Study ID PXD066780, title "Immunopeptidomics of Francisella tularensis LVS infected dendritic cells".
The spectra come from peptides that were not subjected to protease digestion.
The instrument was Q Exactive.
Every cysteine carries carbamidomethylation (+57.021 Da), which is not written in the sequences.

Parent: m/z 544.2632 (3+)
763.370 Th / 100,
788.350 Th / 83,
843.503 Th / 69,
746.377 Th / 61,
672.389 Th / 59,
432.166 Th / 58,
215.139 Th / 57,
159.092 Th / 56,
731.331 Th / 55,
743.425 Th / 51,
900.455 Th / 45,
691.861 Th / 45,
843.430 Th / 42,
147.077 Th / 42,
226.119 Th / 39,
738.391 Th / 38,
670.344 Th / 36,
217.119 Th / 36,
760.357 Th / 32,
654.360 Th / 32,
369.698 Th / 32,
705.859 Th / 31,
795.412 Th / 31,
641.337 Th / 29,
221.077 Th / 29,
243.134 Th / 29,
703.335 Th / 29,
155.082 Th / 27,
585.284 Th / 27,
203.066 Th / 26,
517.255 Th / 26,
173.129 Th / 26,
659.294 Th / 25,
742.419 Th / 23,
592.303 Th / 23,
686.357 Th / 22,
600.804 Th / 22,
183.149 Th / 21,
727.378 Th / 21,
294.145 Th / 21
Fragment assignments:
763.370 → b14++
788.350 → b6
746.377 → y8
432.166 → b3
159.092 → Imm-W
731.331 → b5
900.455 → y10
843.430 → y9
226.119 → int(PGA)
670.344 → b12++
760.357 → a6
705.859 → b13++
221.077 → y2
703.335 → a5
155.082 → int(GP)
585.284 → b10++
203.066 → y2-H2O
Sequence: CRDLWGPGARVAADS (99%)
Modified residues: only the fixed ones
Calculated monoisotopic mass: 1629.7682 Da
Precursor mass error: -0.2 ppm
Cleavages seen: 8 of 14
Source protein: Disintegrin and metalloproteinase domain-containing protein 8 (Adam8, Q05910)
Protein positions: 510-524
Organism: Mus musculus
Order taken from the database: C1-D3, L4-W5, G8-R10, V11-A12